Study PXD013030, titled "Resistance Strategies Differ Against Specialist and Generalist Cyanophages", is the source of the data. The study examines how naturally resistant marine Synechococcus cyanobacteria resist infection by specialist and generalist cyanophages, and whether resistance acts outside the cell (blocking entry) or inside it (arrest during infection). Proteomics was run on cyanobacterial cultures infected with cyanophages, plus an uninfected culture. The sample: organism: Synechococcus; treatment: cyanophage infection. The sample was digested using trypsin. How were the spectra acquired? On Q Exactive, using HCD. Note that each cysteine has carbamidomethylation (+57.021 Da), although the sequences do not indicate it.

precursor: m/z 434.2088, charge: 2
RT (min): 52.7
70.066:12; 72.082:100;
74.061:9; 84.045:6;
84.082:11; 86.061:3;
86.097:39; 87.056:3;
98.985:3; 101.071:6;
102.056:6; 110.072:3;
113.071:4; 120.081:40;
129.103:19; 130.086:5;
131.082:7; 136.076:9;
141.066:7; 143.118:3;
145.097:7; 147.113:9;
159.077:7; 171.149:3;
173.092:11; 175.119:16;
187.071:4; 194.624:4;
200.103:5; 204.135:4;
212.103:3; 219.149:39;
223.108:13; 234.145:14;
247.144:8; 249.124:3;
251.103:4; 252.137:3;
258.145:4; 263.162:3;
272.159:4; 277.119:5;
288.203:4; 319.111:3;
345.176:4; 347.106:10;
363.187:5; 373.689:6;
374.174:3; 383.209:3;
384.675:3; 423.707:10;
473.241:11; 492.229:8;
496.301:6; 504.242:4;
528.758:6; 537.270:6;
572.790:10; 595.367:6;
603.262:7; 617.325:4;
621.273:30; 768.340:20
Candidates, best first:
#1 VFEEESK 99%
Error: +1.0 ppm
Explained intensity: 54%
Cleavages seen: 6 of 6
Measured neutral mass: 866.403 Da
Stretches of unproven order: none
Fragment ions:
* 72.082 = imm V
* 84.045 = imm E-18
* 84.082 = imm K-17
* 102.056 = imm E
* 120.081 = imm F
* 129.103 = y1-18
* 130.086 = y1-17
* 147.113 = y1
* 219.149 = a2
* 234.145 = y2
* 247.144 = b2
* 249.124 = internal-FE-28
* 277.119 = internal-FE
* 345.176 = y3-18
* 363.187 = y3
* 384.675 = y6^2+
* 492.229 = y4
* 603.262 = y5-18
* 621.273 = y5
* 768.340 = y6